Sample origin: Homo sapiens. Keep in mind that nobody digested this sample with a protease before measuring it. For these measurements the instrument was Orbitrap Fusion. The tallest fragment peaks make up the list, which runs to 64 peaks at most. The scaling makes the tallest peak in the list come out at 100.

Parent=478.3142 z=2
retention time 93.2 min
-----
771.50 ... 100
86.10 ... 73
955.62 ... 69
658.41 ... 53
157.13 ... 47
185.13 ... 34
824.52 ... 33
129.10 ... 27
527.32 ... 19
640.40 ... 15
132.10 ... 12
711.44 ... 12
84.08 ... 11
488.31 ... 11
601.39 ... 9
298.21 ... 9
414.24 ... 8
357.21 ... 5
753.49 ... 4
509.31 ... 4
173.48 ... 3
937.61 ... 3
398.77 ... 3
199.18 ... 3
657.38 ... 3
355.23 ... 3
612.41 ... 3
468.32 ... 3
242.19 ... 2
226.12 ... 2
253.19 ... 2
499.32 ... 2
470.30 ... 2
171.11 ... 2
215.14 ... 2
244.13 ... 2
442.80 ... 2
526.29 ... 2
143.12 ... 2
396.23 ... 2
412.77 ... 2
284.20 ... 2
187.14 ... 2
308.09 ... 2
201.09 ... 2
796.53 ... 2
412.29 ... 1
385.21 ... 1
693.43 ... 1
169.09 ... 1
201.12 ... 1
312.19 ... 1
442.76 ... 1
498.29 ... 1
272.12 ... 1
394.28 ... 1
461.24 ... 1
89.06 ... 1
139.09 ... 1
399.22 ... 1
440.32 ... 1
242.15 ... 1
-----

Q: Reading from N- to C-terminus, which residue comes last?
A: Leucine or isoleucine, written L/I.

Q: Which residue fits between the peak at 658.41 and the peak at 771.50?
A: Gap 113.09: leucine or isoleucine (L/I), residue mass 113.08.

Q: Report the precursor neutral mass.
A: Take the m/z, subtract 1.00728, multiply what remains by 2, and you get 954.614 Da.

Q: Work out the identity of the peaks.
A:
| m/z | ion |
|---|---|
| 84.08 | Imm-K-NH3 |
| 86.10 | Imm-L/I |
| 132.10 | y1 |
| 143.12 | int(LG-CO) |
| 157.13 | a2 |
| 171.11 | int(LG) |
| 185.13 | b2 |
| 242.19 | int(LK) |
| 244.13 | int(KD) |
| 284.20 | int(LLG) |
| 298.21 | b3 |
| 355.23 | b4 |
| 357.21 | int(LKD) |
| 412.29 | int(LGLK) |
| 412.77 | b8²⁺ |
| 414.24 | int(GLKD) |
| 440.32 | a5 |
| 442.80 | y8²⁺ |
| 468.32 | b5 |
| 470.30 | y4-H2O |
| 488.31 | y4 |
| 601.39 | y5 |
| 640.40 | y6-H2O |
| 658.41 | y6 |
| 693.43 | b7-H2O |
| 711.44 | b7 |
| 753.49 | y7-H2O |
| 771.50 | y7 |
| 796.53 | a8 |
| 824.52 | b8 |
| 955.62 | parent |

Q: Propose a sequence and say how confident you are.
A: ALLGLKDLL (99%)

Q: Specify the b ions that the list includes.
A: b2, b3, b4, b5, b7 and b8.

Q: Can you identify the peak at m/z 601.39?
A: The ion observed at m/z 601.39 is y5. It represents the last 5 residues (LKDLL), charge 1+.